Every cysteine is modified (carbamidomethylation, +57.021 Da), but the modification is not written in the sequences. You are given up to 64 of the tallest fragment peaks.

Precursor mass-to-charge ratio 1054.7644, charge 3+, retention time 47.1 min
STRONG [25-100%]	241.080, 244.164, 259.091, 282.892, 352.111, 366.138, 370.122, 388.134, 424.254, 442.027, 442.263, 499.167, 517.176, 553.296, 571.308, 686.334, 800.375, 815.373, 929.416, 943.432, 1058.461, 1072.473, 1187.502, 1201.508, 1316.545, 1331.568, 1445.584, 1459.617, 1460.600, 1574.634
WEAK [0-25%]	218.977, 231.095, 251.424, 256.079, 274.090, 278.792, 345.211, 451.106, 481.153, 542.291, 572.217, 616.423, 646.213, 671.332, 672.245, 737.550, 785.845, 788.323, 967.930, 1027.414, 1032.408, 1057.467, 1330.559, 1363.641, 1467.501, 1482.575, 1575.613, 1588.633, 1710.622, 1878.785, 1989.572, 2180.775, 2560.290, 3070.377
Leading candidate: AAAAKEEEEEEEEEEEEEEQEDEPTPK, probability 0.99
Modifications: none; Formula: C127H192N30O64; Theoretical neutral mass: 3161.2692 Da; Bond coverage: 19 of 26; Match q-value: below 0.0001; Measured neutral mass: 3161.271 Da
Annotated peaks: 231.095 internal-EE-28, 241.080 internal-EE-18, 244.164 y2, 259.091 internal-EE, 345.211 y3, 370.122 internal-EEE-18, 388.134 internal-EEE, 424.254 y4-18, 442.263 y4, 517.176 internal-EEEE, 542.291 b6, 553.296 y5-18, 571.308 y5, 671.332 b7, 686.334 y6, 800.375 b8, 815.373 y7, 929.416 b9, 943.432 y8, 1058.461 b10, 1072.473 y9, 1187.502 b11, 1201.508 y10, 1316.545 b12, 1330.559 y11, 1331.568 y11 isotope, 1445.584 b13, 1574.634 b14, 1588.633 y13

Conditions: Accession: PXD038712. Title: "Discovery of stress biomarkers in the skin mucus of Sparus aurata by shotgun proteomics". The sample is from Sparus aurata. The sample: material: skin mucus; treatment: hypoxia. Proteins were digested with trypsin. Which instrument? Q Exactive.